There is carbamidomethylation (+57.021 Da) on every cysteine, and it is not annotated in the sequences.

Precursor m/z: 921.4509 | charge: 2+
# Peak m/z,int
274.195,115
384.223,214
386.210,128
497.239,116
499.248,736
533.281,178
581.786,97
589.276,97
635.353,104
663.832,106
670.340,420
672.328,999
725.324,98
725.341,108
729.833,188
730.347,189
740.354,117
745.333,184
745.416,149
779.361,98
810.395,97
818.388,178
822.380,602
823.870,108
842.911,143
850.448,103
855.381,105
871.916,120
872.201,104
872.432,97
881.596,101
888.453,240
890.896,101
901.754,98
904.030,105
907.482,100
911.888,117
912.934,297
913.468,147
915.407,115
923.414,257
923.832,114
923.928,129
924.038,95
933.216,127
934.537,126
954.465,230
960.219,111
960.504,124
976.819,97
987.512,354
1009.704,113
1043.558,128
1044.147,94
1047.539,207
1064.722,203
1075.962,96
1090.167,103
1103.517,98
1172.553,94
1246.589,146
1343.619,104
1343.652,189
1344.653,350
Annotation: 384.223 [b4], 386.210 [y3], 499.248 [b5], 533.281 [y4], 670.340 [y5], 672.328 [y12²⁺], 729.833 [y13²⁺], 740.354 [b8], 822.380 [y15²⁺], 855.381 [b9], 871.916 [y16²⁺], 888.453 [y7], 912.934 [precursor-NH3²⁺], 987.512 [y8], 1172.553 [b12], 1246.589 [y11], 1343.652 [y12]
Plausible peptides:
1. VVGQDPGSDVAFHFNPR: 0.99
Mods: none
Chemical formula: C82H120N24O25
Precursor mass error: +0.9 ppm
Intensity explained: 46%
Bonds covered: 11 of 16
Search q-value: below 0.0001
Taxon: Homo sapiens
Measured neutral mass: 1840.887 Da

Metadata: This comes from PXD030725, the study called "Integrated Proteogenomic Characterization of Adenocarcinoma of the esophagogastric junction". The sample derives from Homo sapiens. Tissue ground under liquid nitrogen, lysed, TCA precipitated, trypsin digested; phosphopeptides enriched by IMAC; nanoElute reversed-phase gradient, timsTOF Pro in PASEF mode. Recorded for this sample: material: esophagogastric junction tissue. Digestion enzyme: trypsin.